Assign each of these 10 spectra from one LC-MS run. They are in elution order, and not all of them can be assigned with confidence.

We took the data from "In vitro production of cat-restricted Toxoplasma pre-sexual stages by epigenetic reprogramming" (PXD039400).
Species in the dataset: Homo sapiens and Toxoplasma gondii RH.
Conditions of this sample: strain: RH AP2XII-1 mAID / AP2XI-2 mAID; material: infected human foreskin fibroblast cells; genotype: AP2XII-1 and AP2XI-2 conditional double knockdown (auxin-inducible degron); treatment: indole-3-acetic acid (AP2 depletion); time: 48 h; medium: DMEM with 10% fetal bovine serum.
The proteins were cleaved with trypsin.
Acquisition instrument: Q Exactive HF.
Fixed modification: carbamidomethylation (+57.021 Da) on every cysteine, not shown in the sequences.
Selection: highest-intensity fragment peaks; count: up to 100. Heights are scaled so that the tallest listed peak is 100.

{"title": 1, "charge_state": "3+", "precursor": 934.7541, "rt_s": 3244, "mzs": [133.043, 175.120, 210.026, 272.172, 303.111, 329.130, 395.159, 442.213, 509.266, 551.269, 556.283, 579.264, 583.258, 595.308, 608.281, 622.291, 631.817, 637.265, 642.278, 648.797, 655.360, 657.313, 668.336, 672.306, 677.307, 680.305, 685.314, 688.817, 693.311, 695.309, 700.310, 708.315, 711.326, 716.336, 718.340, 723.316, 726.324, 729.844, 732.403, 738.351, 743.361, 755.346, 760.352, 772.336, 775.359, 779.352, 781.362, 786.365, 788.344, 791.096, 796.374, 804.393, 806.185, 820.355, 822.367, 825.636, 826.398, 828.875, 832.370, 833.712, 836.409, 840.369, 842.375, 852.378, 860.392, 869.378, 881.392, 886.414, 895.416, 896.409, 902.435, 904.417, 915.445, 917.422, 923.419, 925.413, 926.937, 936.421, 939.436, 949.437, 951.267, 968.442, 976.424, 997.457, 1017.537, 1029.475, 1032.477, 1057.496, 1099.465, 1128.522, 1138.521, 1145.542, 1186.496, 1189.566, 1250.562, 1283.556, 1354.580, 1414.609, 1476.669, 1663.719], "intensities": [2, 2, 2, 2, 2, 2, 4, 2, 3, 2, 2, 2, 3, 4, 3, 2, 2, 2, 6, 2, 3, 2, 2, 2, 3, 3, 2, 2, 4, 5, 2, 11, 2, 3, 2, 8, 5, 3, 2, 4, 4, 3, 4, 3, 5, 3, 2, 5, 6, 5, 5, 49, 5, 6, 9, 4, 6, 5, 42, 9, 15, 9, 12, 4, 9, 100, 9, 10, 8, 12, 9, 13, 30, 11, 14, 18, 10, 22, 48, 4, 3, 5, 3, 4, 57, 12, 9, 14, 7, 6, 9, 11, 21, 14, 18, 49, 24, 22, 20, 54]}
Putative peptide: AACPACLHEKPPDAPSCPSCGVTYR selected as M+1 (99%)
Chemical formula: C116H181N35O38S4
Calculated mass: 2800.2190 Da
From protein: Glutaredoxin domain-containing protein (BN1205_080820, B9Q1D6)
Location: 186-210
What each peak is:
133.043 immonium C(cam)
175.120 y1
303.111 b3
329.130 int. ACP
442.213 int. PACL
595.308 y5
642.278 y11++
708.315 int. PACLHE
755.346 y6
832.370 y15++
833.712 y22+++
842.375 y7
881.392 b8
896.409 y16++
939.436 y8
1029.475 y18++
1099.465 y9
1138.521 b10
1186.496 y10
1283.556 y11
1354.580 y12
1663.719 y15

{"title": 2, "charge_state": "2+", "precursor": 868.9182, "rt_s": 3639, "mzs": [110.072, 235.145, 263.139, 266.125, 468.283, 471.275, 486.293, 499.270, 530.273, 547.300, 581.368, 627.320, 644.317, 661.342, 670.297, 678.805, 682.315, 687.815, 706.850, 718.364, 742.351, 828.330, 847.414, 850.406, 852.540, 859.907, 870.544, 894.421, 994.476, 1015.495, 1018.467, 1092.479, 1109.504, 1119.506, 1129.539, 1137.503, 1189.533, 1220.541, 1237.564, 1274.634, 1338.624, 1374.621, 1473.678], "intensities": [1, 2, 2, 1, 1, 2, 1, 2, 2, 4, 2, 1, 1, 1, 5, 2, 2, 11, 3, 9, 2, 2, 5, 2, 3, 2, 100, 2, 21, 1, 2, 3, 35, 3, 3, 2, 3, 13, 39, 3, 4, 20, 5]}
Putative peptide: VYVHQDFEGNPQFR selected as M+1 (99%)
Chemical formula: C79H110N22O23
Calculated mass: 1734.8114 Da
From protein: Serine protease inhibitor, putative (BN1205_005670, B6KGP8)
Location: 110-123
What each peak is:
110.072 immonium H
235.145 a2
263.139 b2
266.125 int. HQ
471.275 a4
499.270 b4
530.273 y4-NH3
547.300 y4
644.317 y5-NH3
661.342 y5
678.805 y11-H2O++
687.815 y11++
718.364 y6
742.351 b6
847.414 y7
859.907 precursor-NH3++
994.476 y8
1018.467 b8
1092.479 y9-NH3
1109.504 y9
1189.533 b10
1220.541 y10-NH3
1237.564 y10
1374.621 y11
1473.678 y12

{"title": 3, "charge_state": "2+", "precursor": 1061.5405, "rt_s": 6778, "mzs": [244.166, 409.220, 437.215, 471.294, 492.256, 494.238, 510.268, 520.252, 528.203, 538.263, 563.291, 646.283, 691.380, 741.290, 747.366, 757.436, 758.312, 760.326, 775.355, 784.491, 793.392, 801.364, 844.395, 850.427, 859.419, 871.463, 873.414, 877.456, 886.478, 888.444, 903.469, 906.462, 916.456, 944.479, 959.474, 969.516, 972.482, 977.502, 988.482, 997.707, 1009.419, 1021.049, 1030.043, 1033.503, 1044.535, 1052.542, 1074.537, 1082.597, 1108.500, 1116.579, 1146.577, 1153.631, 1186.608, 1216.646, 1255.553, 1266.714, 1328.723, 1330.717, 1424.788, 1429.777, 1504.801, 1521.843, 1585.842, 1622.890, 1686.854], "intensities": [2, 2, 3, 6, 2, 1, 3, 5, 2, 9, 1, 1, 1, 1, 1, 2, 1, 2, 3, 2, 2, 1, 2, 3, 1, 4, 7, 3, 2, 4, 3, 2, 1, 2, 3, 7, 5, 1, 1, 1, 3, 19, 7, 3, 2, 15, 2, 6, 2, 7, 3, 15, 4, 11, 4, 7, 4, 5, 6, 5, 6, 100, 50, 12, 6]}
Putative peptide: QSQNSFTLVCGDKGEILPK selected as M+1 (65%)
What each peak is:
244.166 y2
528.203 b5-NH3
784.491 y7
944.479 y17-H2O++
988.482 b9-NH3
1052.542 precursor-NH3++
1116.579 y10
1328.723 y12
1429.777 y13

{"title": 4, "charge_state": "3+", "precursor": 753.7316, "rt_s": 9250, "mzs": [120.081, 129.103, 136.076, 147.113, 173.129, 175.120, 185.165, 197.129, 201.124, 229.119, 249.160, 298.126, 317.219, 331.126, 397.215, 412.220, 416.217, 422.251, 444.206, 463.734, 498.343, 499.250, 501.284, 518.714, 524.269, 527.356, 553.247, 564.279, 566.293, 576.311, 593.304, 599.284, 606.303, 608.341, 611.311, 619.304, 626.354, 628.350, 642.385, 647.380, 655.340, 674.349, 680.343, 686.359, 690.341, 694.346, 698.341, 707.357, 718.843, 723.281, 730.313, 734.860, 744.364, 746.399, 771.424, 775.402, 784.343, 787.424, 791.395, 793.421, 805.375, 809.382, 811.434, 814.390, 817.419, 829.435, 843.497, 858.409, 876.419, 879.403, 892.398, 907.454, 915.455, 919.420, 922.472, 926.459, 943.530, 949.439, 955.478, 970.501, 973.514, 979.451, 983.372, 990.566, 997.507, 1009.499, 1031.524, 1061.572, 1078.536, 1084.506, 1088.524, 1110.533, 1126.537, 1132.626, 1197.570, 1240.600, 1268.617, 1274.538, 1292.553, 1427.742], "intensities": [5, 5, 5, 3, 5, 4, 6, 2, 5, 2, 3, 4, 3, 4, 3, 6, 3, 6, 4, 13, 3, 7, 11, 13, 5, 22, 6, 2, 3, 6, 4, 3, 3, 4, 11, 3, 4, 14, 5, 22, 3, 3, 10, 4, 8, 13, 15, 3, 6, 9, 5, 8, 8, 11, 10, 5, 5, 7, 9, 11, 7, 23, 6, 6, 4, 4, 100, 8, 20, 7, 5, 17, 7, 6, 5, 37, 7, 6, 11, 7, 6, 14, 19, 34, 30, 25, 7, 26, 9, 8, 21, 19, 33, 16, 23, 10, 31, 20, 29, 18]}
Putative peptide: LHSTTASLDAEAAFPVSQLTAK selected as M+1 (99%)
Chemical formula: C99H160N26O34
Calculated mass: 2257.1590 Da
From protein: RNA methyltransferase, TrmH family domain-containing protein (BN1205_071160, B9QLY4)
Location: 116-137
What each peak is:
120.081 immonium F
129.103 y1-H2O
147.113 y1
201.124 y2-NH3
397.215 b8-H2O++
412.220 int. PVSQ
422.251 y8++
463.734 b9++
499.250 b10++
593.304 b6-H2O
599.284 b12++
611.311 b6
626.354 int. PVSQLT
647.380 y6
680.343 b7-H2O
698.341 b7
793.421 b8-H2O
811.434 b8
843.497 y8
926.459 b9
970.501 b19++
990.566 y9
997.507 b10
1126.537 b11
1132.626 y11
1197.570 b12
1268.617 b13

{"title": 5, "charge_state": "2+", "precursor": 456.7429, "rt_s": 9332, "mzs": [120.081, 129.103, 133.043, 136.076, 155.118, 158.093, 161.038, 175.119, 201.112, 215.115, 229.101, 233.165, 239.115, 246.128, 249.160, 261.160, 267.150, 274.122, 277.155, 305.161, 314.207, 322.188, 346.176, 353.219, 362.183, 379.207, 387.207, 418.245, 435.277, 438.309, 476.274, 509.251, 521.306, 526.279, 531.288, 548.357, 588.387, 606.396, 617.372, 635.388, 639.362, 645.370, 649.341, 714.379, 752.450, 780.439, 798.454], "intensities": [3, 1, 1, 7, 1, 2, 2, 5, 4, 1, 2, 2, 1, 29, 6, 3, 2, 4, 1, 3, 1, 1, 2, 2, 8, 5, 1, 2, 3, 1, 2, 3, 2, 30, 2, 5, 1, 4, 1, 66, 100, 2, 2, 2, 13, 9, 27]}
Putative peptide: CILFFGR (98%)
Chemical formula: C43H65N11O9S
Calculated mass: 911.4687 Da
Error: +2.7 ppm
From protein: Plasminogen activator inhibitor 2 (SERPINB2, P05120)
Location: 405-411
Peptide ends: one end was not made by the enzyme
What each peak is:
120.081 immonium F
133.043 a1
158.093 y1-NH3
175.119 y1
215.115 y2-NH3
233.165 int. LF-CO
246.128 a2
261.160 int. LF
274.122 b2
362.183 y3-NH3
379.207 y3
387.207 b3
509.251 y4-NH3
526.279 y4
639.362 y5
752.450 y6

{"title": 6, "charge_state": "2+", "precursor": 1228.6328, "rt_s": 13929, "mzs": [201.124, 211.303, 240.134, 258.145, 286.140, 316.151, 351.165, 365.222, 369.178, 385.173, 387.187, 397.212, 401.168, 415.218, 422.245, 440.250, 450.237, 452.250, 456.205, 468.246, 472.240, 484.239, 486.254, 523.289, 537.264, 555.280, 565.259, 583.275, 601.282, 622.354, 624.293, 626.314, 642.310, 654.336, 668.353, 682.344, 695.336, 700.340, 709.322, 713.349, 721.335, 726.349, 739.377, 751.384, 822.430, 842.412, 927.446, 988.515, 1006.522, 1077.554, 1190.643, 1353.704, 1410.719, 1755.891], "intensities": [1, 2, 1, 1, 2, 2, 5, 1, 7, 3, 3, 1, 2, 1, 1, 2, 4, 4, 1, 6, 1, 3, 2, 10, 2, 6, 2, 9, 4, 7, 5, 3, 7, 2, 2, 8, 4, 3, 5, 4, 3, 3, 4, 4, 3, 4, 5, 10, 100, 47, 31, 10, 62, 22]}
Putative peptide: EGVTVDVGSTVGYLAPSAEVASAFK selected as M+2 (99%)
Chemical formula: C109H172N26O38
Calculated mass: 2453.2326 Da
From protein: Dihydrolipoamide acetyltransferase component of pyruvate dehydrogenase complex (BN1205_000210, V4ZM53)
Location: 301-325
What each peak is:
201.124 int. VT
258.145 a3
286.140 b3
316.151 int. TVD
365.222 y3
369.178 b4-H2O
385.173 int. PSAE
387.187 b4
415.218 int. VTVD
452.250 y4
468.246 b5-H2O
484.239 int. PSAEV
486.254 b5
523.289 y5
555.280 int. PSAEVA
583.275 b6-H2O
601.282 b6
622.354 y6
668.353 y13-H2O++
682.344 b7-H2O
700.340 b7
822.430 y8
927.446 b10-H2O
988.515 y10-H2O
1006.522 y10
1077.554 y11
1190.643 y12
1353.704 y13
1410.719 y14

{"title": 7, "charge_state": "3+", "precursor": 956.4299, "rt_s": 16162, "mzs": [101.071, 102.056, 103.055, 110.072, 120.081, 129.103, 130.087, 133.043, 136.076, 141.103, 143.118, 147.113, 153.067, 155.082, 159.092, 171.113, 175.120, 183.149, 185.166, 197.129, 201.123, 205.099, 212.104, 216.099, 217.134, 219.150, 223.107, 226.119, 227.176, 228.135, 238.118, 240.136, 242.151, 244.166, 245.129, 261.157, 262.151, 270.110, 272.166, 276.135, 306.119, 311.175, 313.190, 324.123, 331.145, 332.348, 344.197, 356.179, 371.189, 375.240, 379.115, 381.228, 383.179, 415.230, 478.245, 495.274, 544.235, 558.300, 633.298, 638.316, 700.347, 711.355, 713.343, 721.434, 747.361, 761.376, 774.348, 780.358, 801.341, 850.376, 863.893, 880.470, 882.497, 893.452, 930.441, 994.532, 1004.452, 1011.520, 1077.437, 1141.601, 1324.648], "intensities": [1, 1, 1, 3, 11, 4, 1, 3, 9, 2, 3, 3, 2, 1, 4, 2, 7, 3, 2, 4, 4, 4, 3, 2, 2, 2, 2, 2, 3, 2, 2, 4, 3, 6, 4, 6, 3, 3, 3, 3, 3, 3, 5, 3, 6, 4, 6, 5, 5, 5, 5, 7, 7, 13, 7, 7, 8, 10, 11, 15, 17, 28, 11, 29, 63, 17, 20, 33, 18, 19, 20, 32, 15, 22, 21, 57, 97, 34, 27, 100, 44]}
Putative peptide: GICM[+15.9949]ACNTTESYSTMFSWLINHPK selected as M+3 (70%); or GICMACNTTESYSTM[+15.9949]FSWLINHPK selected as M+3 (20%)
These differ only in where the modification sits.
From protein: Exportin 7, putative (BN1205_053090, B9PYV2)
Location: 804-827
What each peak is (best match):
102.056 immonium E
110.072 immonium H
120.081 immonium F
129.103 y1-H2O
130.087 y1-NH3
133.043 immonium C(cam)
136.076 immonium Y
143.118 a2
147.113 y1
159.092 immonium W
171.113 b2
244.166 y2
331.145 b3
381.228 y3
478.245 y4-NH3
495.274 y4
721.434 y6
994.532 y8
1141.601 y9

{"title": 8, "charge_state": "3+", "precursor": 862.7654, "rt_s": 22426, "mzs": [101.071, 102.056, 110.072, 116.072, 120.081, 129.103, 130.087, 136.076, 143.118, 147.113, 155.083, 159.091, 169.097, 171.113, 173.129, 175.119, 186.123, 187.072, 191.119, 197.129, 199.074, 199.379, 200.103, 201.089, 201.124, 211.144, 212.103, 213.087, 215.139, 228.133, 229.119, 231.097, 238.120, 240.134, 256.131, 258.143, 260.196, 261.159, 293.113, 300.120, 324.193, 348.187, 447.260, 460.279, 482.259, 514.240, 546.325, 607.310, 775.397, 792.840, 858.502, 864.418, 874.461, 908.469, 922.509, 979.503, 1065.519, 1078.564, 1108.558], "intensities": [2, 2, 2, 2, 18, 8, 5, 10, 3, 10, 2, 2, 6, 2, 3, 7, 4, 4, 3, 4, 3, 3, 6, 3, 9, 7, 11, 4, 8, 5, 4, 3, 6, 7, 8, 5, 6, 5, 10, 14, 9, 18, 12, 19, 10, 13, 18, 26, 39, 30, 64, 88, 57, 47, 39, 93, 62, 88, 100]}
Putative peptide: YEVMSGPLTPASLESFVNDVVSGGK selected as M+3 (90%)
Chemical formula: C114H179N27O39S
Calculated mass: 2582.2574 Da
From protein: DnaJ domain-containing protein (BN1205_044750, V4ZD10)
Location: 609-633
What each peak is:
102.056 immonium E
120.081 immonium F
129.103 y1-H2O
130.087 y1-NH3
136.076 immonium Y
147.113 y1
186.123 y2-H2O
238.120 int. PAS-H2O
256.131 int. PAS
261.159 y3
293.113 b2
348.187 y4
447.260 y5
546.325 y6
775.397 y8
874.461 y9
1108.558 y11

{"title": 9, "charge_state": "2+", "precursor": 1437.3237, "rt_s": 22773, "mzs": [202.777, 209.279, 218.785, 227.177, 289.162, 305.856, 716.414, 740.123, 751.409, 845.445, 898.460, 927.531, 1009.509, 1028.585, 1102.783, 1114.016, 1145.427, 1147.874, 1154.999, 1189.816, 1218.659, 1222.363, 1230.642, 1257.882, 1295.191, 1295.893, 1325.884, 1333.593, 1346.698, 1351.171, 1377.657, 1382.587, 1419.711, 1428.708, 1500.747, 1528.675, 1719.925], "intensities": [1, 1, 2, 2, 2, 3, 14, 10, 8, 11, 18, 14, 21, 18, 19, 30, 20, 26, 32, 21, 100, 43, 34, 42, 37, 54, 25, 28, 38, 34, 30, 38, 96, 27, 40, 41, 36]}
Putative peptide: LIGISNLTGGLLSLVSNPLYENITVNR selected as M+3 (50%); or LIGISN[+0.9840]LTGGLLSLVSNPLYENITVNR selected as M+2 (5%)
Either deamidation, or the instrument picked a heavier isotope.
What each peak is (best match):
227.177 b2
289.162 y2
716.414 y6
845.445 y7
1218.659 y10
1419.711 y12

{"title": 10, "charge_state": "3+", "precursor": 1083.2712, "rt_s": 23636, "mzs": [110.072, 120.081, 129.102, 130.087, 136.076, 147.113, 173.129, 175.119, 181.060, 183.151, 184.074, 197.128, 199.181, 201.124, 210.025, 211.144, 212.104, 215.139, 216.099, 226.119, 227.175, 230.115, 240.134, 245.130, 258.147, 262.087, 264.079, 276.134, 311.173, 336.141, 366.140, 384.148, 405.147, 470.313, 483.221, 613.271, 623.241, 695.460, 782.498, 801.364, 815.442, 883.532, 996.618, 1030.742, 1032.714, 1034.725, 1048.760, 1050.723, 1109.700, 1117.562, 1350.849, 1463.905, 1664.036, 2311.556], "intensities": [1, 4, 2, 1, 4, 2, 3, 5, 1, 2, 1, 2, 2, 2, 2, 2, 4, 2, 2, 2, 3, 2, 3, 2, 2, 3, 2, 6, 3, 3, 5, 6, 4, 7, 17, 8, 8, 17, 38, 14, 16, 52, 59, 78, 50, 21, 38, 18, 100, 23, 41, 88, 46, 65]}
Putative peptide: GDAGTVFQSYDLSGALTVLQILLTSPKPVVR selected as M+2 (90%)
Chemical formula: C147H241N37O45
Calculated mass: 3244.7707 Da
From protein: Coatomer subunit gamma (BN1205_020600, B6KDL6)
Location: 327-357
What each peak is:
120.081 immonium F
136.076 immonium Y
173.129 int. TV-CO
175.119 y1
197.128 int. PV
199.181 int. IL-CO
201.124 int. TV
212.104 int. AGT-H2O
215.139 int. LT
216.099 a3
227.175 int. IL
230.115 int. AGT
240.134 int. GTV-H2O
258.147 int. GTV
276.134 int. FQ
384.148 b5-H2O
470.313 y4
483.221 b6-H2O
695.460 y6
782.498 y7
883.532 y8
996.618 y9
1109.700 y10
1350.849 y12
1463.905 y13
1664.036 y15